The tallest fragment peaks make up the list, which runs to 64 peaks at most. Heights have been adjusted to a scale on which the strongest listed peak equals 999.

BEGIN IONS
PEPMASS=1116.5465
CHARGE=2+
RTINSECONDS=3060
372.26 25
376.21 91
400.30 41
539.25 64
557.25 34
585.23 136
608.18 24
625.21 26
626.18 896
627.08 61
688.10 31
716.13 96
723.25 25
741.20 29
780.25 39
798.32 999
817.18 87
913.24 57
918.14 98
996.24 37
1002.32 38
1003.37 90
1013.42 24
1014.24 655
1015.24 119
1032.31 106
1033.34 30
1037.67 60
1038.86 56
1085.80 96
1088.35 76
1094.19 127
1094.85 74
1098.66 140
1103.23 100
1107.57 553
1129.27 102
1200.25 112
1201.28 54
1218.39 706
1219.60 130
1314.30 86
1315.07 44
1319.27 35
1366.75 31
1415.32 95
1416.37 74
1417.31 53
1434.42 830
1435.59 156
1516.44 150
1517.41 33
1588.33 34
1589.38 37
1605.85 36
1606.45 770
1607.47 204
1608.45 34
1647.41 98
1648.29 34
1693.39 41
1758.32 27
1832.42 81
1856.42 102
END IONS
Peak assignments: 376.21 y1+ +K(+229.16) | 539.25 y2+ +Y | 626.18 y3+ +S | 741.20 y4+ +D | 798.32 y5+ +G | 913.24 y6+ +D | 1014.24 y7+ +T | 1129.27 y8+ +D | 1200.25 y9+ +A | 1314.30 y10+ +N | 1415.32 y11+ +T | 1516.44 y12+ +T | 1647.41 y13+ +M | 1832.42 y15+ +GQ | 585.23 b4+ | 716.13 b5+ +M | 817.18 b6+ +T | 918.14 b7+ +T | 1032.31 b8+ +N | 1103.23 b9+ +A | 1218.39 b10+ +D | 1319.27 b11+ +T | 1434.42 b12+ +D | 1606.45 b14+ +GD | 1693.39 b15+ +S | 1856.42 b16+ +Y | 608.18 y3-H2O+ | 723.25 y4-H2O+ | 780.25 y5-H2O+ | 996.24 y7-H2O+ | 1588.33 b14-H2O+ | 1589.38 b14-NH3+ | 557.25 a4+ | 688.10 a5+ | 1107.57 precursor-H2O++ | 627.08 y3+ isotope | 1033.34 b8+ isotope | 1435.59 b12+ isotope | 1517.41 y12+ isotope | 1607.47 b14+ isotope | 1648.29 y13+ isotope
Peptide candidates:
- (+229.16)-GLGQMTTNADTDGDSYK(+229.16) (prob. 0.99)
Elemental formula: C87[13C]8H152N22[15N]2O35S
Precursor mass error: +0.1 ppm
Matched intensity: 84%
Backbone bonds with an ion: 14 of 16
Species: Mus musculus
Precursor neutral mass: 2231.078 Da

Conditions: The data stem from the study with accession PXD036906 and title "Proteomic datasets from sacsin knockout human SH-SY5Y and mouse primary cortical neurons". The sample was prepared from Mus musculus. Digestion enzyme: trypsin. Peptides were fragmented with CID. Fragment tolerance: 0.5 m/z.